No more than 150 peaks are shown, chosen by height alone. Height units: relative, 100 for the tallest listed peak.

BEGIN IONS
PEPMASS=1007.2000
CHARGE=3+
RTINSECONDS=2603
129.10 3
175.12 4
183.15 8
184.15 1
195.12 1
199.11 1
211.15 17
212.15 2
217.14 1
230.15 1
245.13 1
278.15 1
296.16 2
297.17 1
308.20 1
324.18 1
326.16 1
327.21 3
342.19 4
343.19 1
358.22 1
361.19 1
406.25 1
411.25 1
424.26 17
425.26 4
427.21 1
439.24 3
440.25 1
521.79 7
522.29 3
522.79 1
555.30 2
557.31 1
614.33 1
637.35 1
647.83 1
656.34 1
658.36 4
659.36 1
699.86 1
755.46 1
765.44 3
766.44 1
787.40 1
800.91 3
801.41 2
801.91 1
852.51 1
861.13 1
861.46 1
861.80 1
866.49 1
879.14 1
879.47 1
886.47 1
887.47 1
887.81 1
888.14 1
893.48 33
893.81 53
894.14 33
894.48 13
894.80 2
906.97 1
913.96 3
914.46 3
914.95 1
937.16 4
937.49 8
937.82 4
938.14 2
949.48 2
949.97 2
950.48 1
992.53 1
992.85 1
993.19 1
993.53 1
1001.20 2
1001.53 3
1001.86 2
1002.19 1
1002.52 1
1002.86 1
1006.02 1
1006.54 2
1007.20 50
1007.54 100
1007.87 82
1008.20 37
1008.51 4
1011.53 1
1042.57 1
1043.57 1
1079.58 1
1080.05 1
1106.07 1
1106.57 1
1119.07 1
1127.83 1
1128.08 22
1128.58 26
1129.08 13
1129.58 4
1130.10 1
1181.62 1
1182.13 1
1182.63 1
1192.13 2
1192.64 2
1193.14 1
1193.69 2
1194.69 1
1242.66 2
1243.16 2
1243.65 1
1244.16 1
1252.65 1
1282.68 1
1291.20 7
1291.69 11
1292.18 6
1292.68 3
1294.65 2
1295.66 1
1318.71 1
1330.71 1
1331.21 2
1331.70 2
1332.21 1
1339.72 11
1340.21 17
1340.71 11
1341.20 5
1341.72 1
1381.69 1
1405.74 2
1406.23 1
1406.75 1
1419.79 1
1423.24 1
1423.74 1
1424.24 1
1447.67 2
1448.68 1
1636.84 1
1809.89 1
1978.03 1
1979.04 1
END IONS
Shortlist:
* PLMPPTKPFLAPETTSPGDRVETPVGER 99%
Mods: none
Theoretical neutral mass: 3018.5485 Da
Cleavages seen: 18 of 27
Protein match: Pleckstrin homology domain-containing family O member 2 (PLEKHO2, Q8TD55)
Ions assigned: 175.12 = y1, 183.15 = a2, 184.15 = a2+i, 195.12 = internal PP, 199.11 = internal PT, 211.15 = b2, 212.15 = b2+i, 217.14 = internal PF-CO, 230.15 = internal TK, 245.13 = internal PF, 278.15 = internal PPT-H2O, 296.16 = internal PPT, 297.17 = internal PPT+i, 324.18 = b3-H2O, 326.16 = internal MPP, 327.21 = internal PTK, 342.19 = b3, 343.19 = b3+i, 358.22 = internal PFL, 361.19 = y3, 411.25 = a4, 424.26 = internal PPTK, 425.26 = internal PPTK+i, 427.21 = internal MPPT, 439.24 = b4, 440.25 = b4+i, 521.79 = y9^2, 522.29 = y9^2+i, 522.79 = y9^2+2i, 557.31 = y5, 637.35 = b6, 647.83 = y12-NH3^2, 656.34 = y12^2, 658.36 = y6, 659.36 = y6+i, 699.86 = y13^2, 765.44 = b7, 766.44 = b7+i, 787.40 = y7, 800.91 = y15^2, 801.41 = y15^2+i, 801.91 = y15^2+2i, 886.47 = y8, 887.47 = y8+i, 893.48 = y25^3, 893.81 = y25^3+i, 894.14 = y25^3+2i, 894.48 = y25^3+3i, 913.96 = y17^2, 914.46 = y17^2+i, 937.16 = y26^3, 937.49 = y26^3+i, 949.48 = y18^2, 1001.20 = precursor-H2O^3, 1001.53 = precursor-H2O^3+i, 1001.86 = precursor-H2O^3+2i, 1002.19 = precursor-H2O^3+3i, 1007.20 = precursor^3, 1007.54 = precursor^3+i, 1007.87 = precursor^3+2i, 1008.20 = precursor^3+3i, 1042.57 = y9, 1043.57 = y9+i, 1119.07 = y21-H2O^2, 1128.08 = y21^2, 1128.58 = y21^2+i, 1129.08 = y21^2+2i, 1129.58 = y21^2+3i, 1181.62 = b22^2, 1182.13 = b22^2+i, 1182.63 = b22^2+2i, 1192.13 = y22^2, 1192.64 = y22^2+i, 1193.14 = y22^2+2i, 1193.69 = b11, 1194.69 = b11+i, 1242.66 = y23^2, 1243.16 = y23^2+i, 1243.65 = y23^2+2i, 1244.16 = y23^2+3i, 1294.65 = y12-NH3, 1295.66 = y12-NH3+i, 1330.71 = y25-H2O^2, 1331.21 = y25-H2O^2+i, 1339.72 = y25^2, 1340.21 = y25^2+i, 1340.71 = y25^2+2i, 1341.20 = y25^2+3i, 1381.69 = y13-NH3, 1419.79 = b13, 1423.24 = b27^2, 1423.74 = b27^2+i, 1424.24 = b27^2+2i, 1809.89 = y17-NH3, 1978.03 = b19, 1979.04 = b19+i

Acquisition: The biological material was derived from Homo sapiens. Digestion enzyme: trypsin. Peptides were fragmented with HCD.